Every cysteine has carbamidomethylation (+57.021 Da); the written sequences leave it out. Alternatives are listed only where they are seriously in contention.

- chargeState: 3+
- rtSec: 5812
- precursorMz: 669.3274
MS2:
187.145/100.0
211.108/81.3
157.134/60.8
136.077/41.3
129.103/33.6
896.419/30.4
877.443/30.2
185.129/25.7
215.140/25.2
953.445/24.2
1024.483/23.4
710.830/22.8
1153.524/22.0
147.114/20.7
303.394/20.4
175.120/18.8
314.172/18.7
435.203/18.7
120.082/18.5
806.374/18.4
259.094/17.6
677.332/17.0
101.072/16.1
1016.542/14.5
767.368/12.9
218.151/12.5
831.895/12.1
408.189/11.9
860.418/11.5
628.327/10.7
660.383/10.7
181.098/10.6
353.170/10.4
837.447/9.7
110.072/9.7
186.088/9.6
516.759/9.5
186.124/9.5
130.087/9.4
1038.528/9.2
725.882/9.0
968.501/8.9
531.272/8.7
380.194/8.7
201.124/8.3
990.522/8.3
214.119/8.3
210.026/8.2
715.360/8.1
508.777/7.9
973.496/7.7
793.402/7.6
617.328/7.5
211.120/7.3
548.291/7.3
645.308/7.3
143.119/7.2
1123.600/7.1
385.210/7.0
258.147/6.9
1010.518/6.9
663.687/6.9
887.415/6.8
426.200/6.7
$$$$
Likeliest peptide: TIEEIMAADQEDESLRR
Match confidence: confident, 99%
Competing matches: none in contention
Calculated monoisotopic mass: 2004.9422 Da; Share of listed intensity explained: 25%; Protein: Rho GDP-dissociation inhibitor 3 (RhoGDI, Q9VW59)
Peaks accounted for: imm Q = 101.072, y1 = 175.120, a2 = 187.145, b2 = 215.140, y8++ = 516.759, y11++ = 645.308, y5 = 660.383, y12++ = 710.830, y13++ = 767.368, y14++ = 831.895, y15++ = 896.419

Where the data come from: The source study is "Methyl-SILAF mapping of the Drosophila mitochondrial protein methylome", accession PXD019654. organism=Drosophila melanogaster. Proteins were cut into peptides with trypsin. MS/MS fragmentation: HCD.